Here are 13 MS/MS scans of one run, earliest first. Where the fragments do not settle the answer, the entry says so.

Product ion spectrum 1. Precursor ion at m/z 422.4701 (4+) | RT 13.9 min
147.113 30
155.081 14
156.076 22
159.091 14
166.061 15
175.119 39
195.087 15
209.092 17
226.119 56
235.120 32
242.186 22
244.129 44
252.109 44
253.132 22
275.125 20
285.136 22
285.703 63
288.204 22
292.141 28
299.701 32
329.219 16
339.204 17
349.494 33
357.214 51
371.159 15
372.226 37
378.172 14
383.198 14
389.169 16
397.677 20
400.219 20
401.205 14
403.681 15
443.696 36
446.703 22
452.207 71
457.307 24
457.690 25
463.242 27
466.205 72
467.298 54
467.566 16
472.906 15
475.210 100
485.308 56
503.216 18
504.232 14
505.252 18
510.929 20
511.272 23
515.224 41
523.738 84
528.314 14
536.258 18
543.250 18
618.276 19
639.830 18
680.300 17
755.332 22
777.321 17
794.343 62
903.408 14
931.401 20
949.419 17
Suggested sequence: [Carbamyl]-IKDKLPGHHNHNHP
Match confidence: outside chance, 30%
Peak identities:
235.120,y2-18
253.132,y2
292.141,int(PGH)
349.494,y9^3
357.214,int(DKL)
372.226,a3
378.172,y6^2
383.198,b3-17
389.169,int(HHN)
400.219,b3
446.703,y7^2
475.210,y8^2
485.308,int(KDKL)
504.232,y4
510.929,y13^3
515.224,y9-17^2
523.738,y9^2
528.314,b4
618.276,y5
680.300,int(PGHHNH)
755.332,y6
949.419,y8

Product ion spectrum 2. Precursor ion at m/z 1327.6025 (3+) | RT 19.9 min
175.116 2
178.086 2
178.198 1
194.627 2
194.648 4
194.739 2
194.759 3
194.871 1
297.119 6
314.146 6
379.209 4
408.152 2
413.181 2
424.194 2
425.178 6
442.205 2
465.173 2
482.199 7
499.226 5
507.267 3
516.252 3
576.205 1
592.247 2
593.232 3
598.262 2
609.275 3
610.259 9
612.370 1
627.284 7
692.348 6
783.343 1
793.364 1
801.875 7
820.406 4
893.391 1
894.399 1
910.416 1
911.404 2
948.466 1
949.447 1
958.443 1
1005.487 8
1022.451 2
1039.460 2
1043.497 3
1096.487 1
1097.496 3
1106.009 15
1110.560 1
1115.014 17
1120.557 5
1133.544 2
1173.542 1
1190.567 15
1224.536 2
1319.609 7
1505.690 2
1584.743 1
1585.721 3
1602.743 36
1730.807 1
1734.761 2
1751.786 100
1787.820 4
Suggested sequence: QGQPWEGQGQQGQQ[Deamidated]GR[Deamidated]QGQQGQPWEGQGQQGQQGFR
Match confidence: favoured, 70%
Close rivals: QGQPWEGQGQQGQQGR[Deamidated]QGQ[Deamidated]QGQPWEGQGQQGQQGFR (outside chance, 25%)
The doubt is over which residue is modified.
Peak identities (top candidate):
175.116,y1
297.119,b3-17
314.146,b3
379.209,y3
413.181,int(PWE)
442.205,int(QGQQ)
507.267,y4
598.262,int(PWEGQ)
692.348,y6
783.343,b7
793.364,y14-17^2
801.875,y14^2
820.406,y7
893.391,b8-18
894.399,b8-18 13C
911.404,b8
948.466,y8
949.447,y17-18^2
958.443,y17^2
1005.487,y9
1096.487,b10
1097.496,b20^2
1106.009,y20-18^2
1115.014,y20^2
1133.544,y10
1173.542,y11-17
1190.567,y11
1224.536,b11
1319.609,y12
1505.690,y13
1584.743,y14-18
1585.721,y14-17
1602.743,y14
1730.807,y15
1734.761,b16-18
1787.820,y16

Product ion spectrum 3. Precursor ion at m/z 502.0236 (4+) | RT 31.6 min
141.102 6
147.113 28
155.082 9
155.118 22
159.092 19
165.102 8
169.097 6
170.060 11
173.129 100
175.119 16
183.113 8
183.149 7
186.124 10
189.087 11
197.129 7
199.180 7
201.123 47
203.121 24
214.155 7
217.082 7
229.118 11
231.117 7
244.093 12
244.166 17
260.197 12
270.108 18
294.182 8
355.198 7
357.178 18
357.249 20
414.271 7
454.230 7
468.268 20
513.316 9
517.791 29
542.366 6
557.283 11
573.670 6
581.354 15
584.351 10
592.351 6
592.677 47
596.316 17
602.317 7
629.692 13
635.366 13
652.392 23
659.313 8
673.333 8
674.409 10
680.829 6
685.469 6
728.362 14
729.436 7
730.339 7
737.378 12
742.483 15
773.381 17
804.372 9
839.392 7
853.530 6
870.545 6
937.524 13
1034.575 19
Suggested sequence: TVVMDKGAAMMQSLK[Carbamidomethyl]PIK
Match confidence: uncertain, 40%
Peak identities:
147.113,y1
173.129,a2
183.113,b2-18
201.123,b2
260.197,y2
357.249,y3
542.366,y4
602.317,y16^3
742.483,y6
870.545,y7

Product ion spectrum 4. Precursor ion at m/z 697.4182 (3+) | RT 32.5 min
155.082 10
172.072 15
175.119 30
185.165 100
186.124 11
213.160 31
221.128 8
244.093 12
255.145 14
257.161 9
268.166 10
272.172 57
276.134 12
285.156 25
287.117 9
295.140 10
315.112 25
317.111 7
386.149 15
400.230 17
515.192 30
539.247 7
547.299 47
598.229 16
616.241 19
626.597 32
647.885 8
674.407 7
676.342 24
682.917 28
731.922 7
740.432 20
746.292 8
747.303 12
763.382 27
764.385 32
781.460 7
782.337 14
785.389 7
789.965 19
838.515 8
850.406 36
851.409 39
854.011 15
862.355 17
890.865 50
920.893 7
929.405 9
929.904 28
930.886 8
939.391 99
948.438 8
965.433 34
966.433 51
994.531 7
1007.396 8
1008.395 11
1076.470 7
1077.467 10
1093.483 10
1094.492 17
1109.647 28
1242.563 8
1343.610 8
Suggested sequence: GNIVKVN[Deamidated]GPFGVIRPPLRR
Match confidence: probable, 90%
Modified residues: deamidation on N7; Precursor error: +2.6 ppm; From protein: 12S seed storage protein CRB (CRB, P15456); Order taken from the database: G1-N2, G8-R18
Peak identities:
172.072,b2
175.119,y1
257.161,a3
285.156,b3
674.407,y12-17^2
682.917,y12^2
731.922,y13-17^2
740.432,y13^2
789.965,y14^2
854.011,y15^2

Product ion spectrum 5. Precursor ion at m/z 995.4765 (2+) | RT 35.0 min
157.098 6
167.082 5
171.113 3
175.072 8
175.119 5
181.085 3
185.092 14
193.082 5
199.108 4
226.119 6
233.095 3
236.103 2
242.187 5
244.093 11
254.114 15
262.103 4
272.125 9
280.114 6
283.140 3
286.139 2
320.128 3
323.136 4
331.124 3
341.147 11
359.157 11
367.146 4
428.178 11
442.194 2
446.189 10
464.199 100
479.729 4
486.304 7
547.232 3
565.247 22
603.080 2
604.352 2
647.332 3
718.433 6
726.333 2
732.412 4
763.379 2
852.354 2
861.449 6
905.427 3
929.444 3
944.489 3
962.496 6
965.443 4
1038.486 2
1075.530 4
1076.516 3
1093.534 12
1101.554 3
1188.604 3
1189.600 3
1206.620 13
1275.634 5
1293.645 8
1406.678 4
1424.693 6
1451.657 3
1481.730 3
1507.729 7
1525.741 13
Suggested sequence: IKFSQQETMLSMTPSSSS selected as M+1
Match confidence: secure, 99%
Modified residues: none; Order taken from the database: I1-K2, F3-Q5
Peak identities:
157.098,int(PS-28)
167.082,int(PS-18)
171.113,int(TP-28)
175.072,y2-18
185.092,int(PS)
193.082,y2
199.108,int(TP)
233.095,int(TM)
242.187,b2
254.114,int(PSS-18)
262.103,y3-18
272.125,int(PSS)
280.114,y3
286.139,int(TPS)
320.128,int(SMT)
341.147,int(QET-18)
359.157,int(QET)
367.146,y4
446.189,y5-18
464.199,y5
547.232,y6-18
565.247,y6
604.352,b5
647.332,b11^2
732.412,b6
763.379,b13^2
861.449,b7
944.489,b8-18
962.496,b8
1075.530,b9-18
1076.516,b9-17
1093.534,b9
1188.604,b10-18
1189.600,b10-17
1206.620,b10
1275.634,b11-18
1293.645,b11
1406.678,b12-18
1424.693,b12
1507.729,b13-18
1525.741,b13

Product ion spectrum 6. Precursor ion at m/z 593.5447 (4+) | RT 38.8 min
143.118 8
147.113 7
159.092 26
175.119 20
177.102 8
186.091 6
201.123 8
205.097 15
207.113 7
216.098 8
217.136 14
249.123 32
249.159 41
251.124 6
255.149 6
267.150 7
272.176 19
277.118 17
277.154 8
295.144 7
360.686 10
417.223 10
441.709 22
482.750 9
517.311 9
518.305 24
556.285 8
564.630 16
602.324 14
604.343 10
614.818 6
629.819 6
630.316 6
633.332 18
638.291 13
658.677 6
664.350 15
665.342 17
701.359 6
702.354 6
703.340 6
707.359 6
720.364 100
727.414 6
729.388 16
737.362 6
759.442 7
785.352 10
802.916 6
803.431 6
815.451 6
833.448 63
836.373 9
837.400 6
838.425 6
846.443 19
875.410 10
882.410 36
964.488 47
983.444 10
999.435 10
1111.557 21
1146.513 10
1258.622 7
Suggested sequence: IYDTKFESQFFMISDTNKR selected as M+1
Match confidence: secure, 99%
Modified residues: none; Order taken from the database: I1-Y2, D3-K5, F6-E7, S8-Q9, T16-K18
Peak identities:
175.119,y1
201.123,int(IS)
216.098,int(SQ)
249.123,int(FE-28)
249.159,a2
267.150,int(FF-28)
277.118,int(FE)
277.154,b2
295.144,int(FF)
360.686,y6^2
482.750,y8^2
518.305,y4
556.285,y9^2
629.819,y10^2
630.316,y10^2 13C
633.332,y5
702.354,y6-18
703.340,y6-17
720.364,y6
737.362,y12^2
833.448,y7
875.410,y14^2
964.488,y8
1111.557,y9
1258.622,y10

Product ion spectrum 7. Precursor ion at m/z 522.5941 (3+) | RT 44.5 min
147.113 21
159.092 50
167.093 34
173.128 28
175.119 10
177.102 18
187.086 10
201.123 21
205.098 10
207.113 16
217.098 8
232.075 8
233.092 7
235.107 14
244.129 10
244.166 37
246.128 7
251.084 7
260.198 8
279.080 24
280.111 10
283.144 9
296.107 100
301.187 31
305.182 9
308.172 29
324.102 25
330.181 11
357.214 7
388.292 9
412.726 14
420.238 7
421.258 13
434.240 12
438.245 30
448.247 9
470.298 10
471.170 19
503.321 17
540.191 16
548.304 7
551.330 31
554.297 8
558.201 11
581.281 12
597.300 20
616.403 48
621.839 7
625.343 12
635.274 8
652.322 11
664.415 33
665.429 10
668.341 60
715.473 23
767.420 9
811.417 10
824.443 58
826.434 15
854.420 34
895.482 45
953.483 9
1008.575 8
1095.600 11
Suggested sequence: C[Carbamidomethyl]YFSLAC[Carbamidomethyl]LLH[Carbamidomethyl]PK
Match confidence: favoured, 70%
Peak identities:
147.113,y1
244.166,y2
296.107,a2
324.102,b2
412.726,y6^2
420.238,y3-18
421.258,int(LLH[Carbamidomethyl])
438.245,y3
448.247,y7^2
471.170,b3
540.191,b4-18
548.304,y9^2
551.330,y4
558.201,b4
621.839,y10^2
664.415,y5
824.443,y6
895.482,y7
1008.575,y8
1095.600,y9

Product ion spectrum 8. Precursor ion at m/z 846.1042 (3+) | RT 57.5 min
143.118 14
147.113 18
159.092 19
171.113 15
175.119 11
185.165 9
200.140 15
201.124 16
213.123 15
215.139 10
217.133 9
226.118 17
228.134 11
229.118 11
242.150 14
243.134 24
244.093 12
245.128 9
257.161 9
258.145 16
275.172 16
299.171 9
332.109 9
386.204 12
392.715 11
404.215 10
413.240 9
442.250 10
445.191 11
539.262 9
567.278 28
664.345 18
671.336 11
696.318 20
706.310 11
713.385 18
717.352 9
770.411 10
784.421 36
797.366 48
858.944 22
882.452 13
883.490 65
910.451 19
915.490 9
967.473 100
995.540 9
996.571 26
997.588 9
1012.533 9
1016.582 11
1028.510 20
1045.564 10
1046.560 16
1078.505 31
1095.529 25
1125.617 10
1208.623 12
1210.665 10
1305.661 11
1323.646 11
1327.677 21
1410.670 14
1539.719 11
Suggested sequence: IGKN[Deamidated]GLEAVIESDLQGLTEYEQK selected as M+1
Match confidence: probable, 90%
Modified residues: deamidation on N4; Order taken from the database: I1-G2, K3-E7
Peak identities:
143.118,a2
147.113,y1
171.113,b2
201.124,int(DL-28)
215.139,int(LT)
229.118,int(DL)
242.150,int(LQ)
243.134,int(LE)
257.161,y2-18
258.145,y2-17
275.172,y2
299.171,int(LQG)
332.109,int(ESD)
386.204,y3-18
392.715,b8^2
404.215,y3
413.240,int(LEAV)
442.250,b9^2
445.191,int(IESD)
539.262,y9-18^2
567.278,y4
664.345,b13^2
696.318,y5
713.385,b7
784.421,b8
797.366,y6
883.490,b9
910.451,y7
967.473,y8
996.571,b10
1078.505,y9-17
1095.529,y9
1125.617,b11
1208.623,y10
1323.646,y11
1327.677,b13
1410.670,y12
1539.719,y13

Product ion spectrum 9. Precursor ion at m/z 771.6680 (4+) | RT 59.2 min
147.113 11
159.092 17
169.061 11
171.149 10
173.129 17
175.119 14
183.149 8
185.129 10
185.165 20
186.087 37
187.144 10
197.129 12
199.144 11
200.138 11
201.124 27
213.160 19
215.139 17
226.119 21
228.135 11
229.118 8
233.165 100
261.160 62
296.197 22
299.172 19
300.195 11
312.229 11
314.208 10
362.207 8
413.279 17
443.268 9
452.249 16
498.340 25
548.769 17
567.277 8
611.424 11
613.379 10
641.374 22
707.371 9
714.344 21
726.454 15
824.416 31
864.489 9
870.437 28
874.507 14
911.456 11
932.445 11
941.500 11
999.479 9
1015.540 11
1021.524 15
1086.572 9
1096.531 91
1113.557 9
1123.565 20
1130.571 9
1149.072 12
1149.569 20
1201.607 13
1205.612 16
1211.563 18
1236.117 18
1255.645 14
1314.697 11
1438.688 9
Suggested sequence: IFLTVVLADTKDTKVNLDPEGVFDFSAK selected as M+1
Match confidence: probable, 90%
Modified residues: none; Order taken from the database: I1-F2, L3-V6, D9-V15, N16-L17, G21-V22, F25-A27
Peak identities:
147.113,y1
171.149,int(VV-28)
185.129,int(LA)
185.165,int(VL-28)
187.144,int(LT-28)
197.129,int(LT-18)
199.144,int(VV)
200.138,y2-18
201.124,y2-17
213.160,int(VL)
215.139,int(LT)
228.135,int(NL)
229.118,int(LD)
233.165,a2
261.160,b2
296.197,int(LTV-18)
312.229,int(VVL)
314.208,int(LTV)
362.207,int(FLT)
413.279,int(LTVV)
452.249,y4
548.769,y10^2
567.277,y5
714.344,y6
824.416,y15-18^2
870.437,y8
941.500,y26^3
999.479,y9
1096.531,y10
1113.557,y20^2
1149.072,y21^2
1149.569,y21^2 13C
1205.612,y22^2
1211.563,y11
1438.688,y13

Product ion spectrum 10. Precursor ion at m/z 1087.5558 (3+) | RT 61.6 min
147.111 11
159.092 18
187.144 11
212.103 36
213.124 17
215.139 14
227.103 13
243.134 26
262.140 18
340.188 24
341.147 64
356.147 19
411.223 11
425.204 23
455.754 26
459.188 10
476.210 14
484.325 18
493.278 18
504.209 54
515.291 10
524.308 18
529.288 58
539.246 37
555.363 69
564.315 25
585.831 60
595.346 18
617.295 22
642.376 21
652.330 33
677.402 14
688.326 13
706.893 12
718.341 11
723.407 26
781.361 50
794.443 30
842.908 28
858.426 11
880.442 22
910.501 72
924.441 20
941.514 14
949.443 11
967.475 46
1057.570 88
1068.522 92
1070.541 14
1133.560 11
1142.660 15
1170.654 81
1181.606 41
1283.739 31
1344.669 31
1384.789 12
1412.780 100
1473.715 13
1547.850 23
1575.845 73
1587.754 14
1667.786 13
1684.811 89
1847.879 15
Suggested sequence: RTLLAPEEFLLEYPNEYITSVELNYDK selected as M+1
Match confidence: secure, 99%
Modified residues: none; Order taken from the database: R1-L4, P6-E8, V21-E22
Peak identities:
147.111,y1
187.144,int(TL-28)
212.103,int(PN)
215.139,int(TL)
227.103,int(PE)
243.134,int(LE)
262.140,y2
341.147,int(PNE)
356.147,int(PEE)
411.223,int(LAPE)
425.204,y3
455.754,b8^2
484.325,b4
504.209,int(EYPN)
529.288,b9^2
539.246,y4
555.363,b5
585.831,b10^2
617.295,int(PNEYI)
642.376,b11^2
652.330,y5
706.893,b12^2
718.341,int(PNEYIT)
842.908,y14^2
880.442,y7
910.501,b8
924.441,y15^2
967.475,y8
1057.570,b9
1068.522,y9
1142.660,a10
1170.654,b10
1181.606,y10
1283.739,b11
1344.669,y11
1384.789,a12
1412.780,b12
1473.715,y12
1547.850,a13
1575.845,b13
1587.754,y13
1667.786,y14-17
1684.811,y14
1847.879,y15

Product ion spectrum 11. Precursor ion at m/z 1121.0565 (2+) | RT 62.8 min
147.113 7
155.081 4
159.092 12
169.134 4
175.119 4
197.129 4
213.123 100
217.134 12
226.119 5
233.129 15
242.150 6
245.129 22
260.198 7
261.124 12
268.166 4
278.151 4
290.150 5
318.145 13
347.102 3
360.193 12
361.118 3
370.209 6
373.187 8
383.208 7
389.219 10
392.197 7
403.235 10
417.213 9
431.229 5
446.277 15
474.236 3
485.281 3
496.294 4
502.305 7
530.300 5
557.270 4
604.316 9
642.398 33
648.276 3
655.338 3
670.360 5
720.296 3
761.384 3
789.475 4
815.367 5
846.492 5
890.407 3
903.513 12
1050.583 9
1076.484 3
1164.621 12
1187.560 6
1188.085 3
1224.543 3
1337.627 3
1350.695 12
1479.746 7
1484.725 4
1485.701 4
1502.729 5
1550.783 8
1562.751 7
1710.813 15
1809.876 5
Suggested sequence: IGPYVC[Carbamidomethyl]AEWNFGGFPVWLK selected as M+1
Match confidence: secure, 99%
Modified residues: carbamidomethylation on C6; Order taken from the database: I1-P3, P15-V16
Peak identities:
147.113,y1
159.092,W immonium
260.198,y2
268.166,b3
318.145,int(GPY)
360.193,int(PYV)
361.118,int(C[Carbamidomethyl]AE)
383.208,int(PVW)
403.235,a4
417.213,int(GPYV)
431.229,b4
446.277,y3
496.294,int(PVWL)
502.305,a5
530.300,b5
642.398,y5
789.475,y6
846.492,y7
890.407,b8
903.513,y8
1050.583,y9
1076.484,b9
1164.621,y10
1350.695,y11
1479.746,y12
1550.783,y13
1710.813,y14
1809.876,y15

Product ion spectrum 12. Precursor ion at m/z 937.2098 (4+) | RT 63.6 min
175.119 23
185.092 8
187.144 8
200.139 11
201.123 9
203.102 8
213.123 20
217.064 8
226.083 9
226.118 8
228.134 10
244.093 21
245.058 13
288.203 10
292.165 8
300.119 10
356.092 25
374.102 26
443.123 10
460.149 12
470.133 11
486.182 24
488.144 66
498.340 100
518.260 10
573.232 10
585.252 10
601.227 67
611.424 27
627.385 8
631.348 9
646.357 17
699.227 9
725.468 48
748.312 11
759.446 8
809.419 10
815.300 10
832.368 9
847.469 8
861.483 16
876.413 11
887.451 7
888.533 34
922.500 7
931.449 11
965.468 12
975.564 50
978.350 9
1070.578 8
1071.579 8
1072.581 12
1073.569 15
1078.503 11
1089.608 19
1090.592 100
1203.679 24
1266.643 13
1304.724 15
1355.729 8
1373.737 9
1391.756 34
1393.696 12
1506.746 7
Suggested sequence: C[Carbamidomethyl]TENLDDPSDADVYKPSLGYISTLN[Deamidated]SYNLPILR selected as M+1
Match confidence: probable, 85%
Modified residues: carbamidomethylation on C1 and deamidation on N25; From protein: 12S seed storage protein CRB (CRB, P15456); Order taken from the database: C1-I21, P30-I31
Peak identities:
175.119,y1
185.092,int(PS)
200.139,int(NL-28)
201.123,int(SL)
226.083,int(EN-18)
228.134,int(NL)
244.093,int(EN)
288.203,y2
292.165,int(YK)
300.119,int(DPS)
486.182,int(PSDAD)
488.144,b4-17
498.340,y4
518.260,int(PSLGY)
585.252,int(PSDADV)
601.227,b5-17
611.424,y5
631.348,int(PSLGYI)
725.468,y6
888.533,y7
975.564,y8
1072.581,y9-18
1073.569,y9-17
1090.592,y9
1203.679,y10
1304.724,y11
1373.737,y12-18
1391.756,y12

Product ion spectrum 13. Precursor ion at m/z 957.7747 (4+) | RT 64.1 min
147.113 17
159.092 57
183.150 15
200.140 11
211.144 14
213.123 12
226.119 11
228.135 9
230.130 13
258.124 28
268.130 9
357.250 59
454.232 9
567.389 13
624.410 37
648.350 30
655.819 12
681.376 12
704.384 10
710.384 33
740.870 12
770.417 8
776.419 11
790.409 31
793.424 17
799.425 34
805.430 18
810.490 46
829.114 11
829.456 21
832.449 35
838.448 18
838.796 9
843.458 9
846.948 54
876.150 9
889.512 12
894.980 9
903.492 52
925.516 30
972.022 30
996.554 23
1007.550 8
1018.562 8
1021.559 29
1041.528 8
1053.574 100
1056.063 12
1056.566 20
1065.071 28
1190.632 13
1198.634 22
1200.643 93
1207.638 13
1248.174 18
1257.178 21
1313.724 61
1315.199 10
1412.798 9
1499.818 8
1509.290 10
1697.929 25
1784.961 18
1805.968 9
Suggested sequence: WAVDHYIRPGDAVVLLHVSPTSVLFGADWGPLPLK selected as M+2
Match confidence: secure, 99%
Modified residues: none; Order taken from the database: W1-A2, V3-R8, P9-D11, A12-V13, P20-T21, P31-L32, P33-L34
Peak identities:
147.113,y1
159.092,W immonium
183.150,int(PL-28)
211.144,int(PL)
230.130,a2
258.124,b2
357.250,y3
567.389,y5
624.410,y6
648.350,b17^3
655.819,b11^2
681.376,b18^3
710.384,b19^3
740.870,b13^2
776.419,b21^3
790.409,b14^2
805.430,b22^3
810.490,y7
838.448,b23^3
846.948,b15^2
876.150,b24^3
894.980,b16-17^2
903.492,b16^2
925.516,y8
972.022,b17^2
996.554,y9
1021.559,b18^2
1041.528,b8
1053.574,y10
1056.063,b19-18^2
1056.566,b19-17^2
1065.071,b19^2
1198.634,b22-18^2
1200.643,y11
1207.638,b22^2
1248.174,b23-18^2
1257.178,b23^2
1313.724,y12
1412.798,y13
1499.818,y14
1697.929,y16
1784.961,y17
1805.968,b16

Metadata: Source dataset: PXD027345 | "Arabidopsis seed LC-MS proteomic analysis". Sample: Arabidopsis thaliana. The sample: strain: Columbia-0; material: germinating seeds; genotype: wild type; extract: total protein, chloroform/methanol precipitation, tryptic digest. The enzyme used for digestion was trypsin. Which instrument and fragmentation? Q Exactive HF and HCD.